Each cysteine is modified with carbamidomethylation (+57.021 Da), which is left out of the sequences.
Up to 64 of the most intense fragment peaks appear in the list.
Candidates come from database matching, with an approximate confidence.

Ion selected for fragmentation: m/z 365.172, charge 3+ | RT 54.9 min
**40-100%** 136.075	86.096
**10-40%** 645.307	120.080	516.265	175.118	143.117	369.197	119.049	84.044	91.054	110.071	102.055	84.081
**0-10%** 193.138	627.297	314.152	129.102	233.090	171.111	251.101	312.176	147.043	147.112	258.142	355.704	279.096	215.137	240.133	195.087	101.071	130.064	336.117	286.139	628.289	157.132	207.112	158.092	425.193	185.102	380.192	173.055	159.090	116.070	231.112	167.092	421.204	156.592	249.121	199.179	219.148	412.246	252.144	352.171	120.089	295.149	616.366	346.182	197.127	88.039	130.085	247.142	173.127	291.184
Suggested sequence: YDGIEFGHR, probability 99%
Mods: none | Formula: C49H68N14O15 | Share of listed intensity explained: 76% | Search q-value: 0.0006 | Order not fixed by the main ion series: Y1-D2
Peak labels: 84.044 (Imm-E-H2O); 86.096 (Imm-L/I); 88.039 (Imm-D); 102.055 (Imm-E); 110.071 (Imm-H); 120.080 (Imm-F); 136.075 (Imm-Y); 143.117 (int(GI-CO)); 156.592 (y(2)^2); 158.092 (y(1)-NH3); 167.092 (int(GH-CO)); 171.111 (int(GI)); 173.055 (int(DG)); 175.118 (y(1)); 185.102 (y(3)^2); 195.087 (int(GH)); 251.101 (a(2)); 279.096 (b(2)); 286.139 (int(DGI)); 295.149 (y(2)-NH3); 312.176 (y(2)); 314.152 (y(5)-H2O^2); 336.117 (b(3)); 352.171 (y(3)-NH3); 369.197 (y(3)); 516.265 (y(4)); 627.297 (y(5)-H2O); 645.307 (y(5))

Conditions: Sample species: Mytilus edulis. Sample conditions: material: digestive gland mitochondria; extract: phosphoprotein enrichment; treatment: normoxic control. Digestion enzyme: trypsin. The peptides were measured on Q Exactive.